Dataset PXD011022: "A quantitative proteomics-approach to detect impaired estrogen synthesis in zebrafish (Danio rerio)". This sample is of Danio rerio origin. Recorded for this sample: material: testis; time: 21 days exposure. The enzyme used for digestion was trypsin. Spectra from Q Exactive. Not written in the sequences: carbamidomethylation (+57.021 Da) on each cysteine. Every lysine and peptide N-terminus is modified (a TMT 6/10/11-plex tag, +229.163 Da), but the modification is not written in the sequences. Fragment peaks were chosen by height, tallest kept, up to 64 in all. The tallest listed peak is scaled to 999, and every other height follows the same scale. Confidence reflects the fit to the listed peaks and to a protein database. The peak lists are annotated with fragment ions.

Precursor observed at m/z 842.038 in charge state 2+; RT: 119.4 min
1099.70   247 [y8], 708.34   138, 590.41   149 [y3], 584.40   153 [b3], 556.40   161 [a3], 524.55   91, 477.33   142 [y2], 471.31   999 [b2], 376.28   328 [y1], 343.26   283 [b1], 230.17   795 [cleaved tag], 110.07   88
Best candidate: IQIPLLADLTK (99%)
Matched intensity: 91%; Bond coverage: 6 of 10; Protein match: Thioredoxin-dependent peroxide reductase, mitochondrial (prdx3, Q5BJB9); Residues: 151-161; Protein's organism: Danio rerio; Order not fixed by the main ion series: P4-D8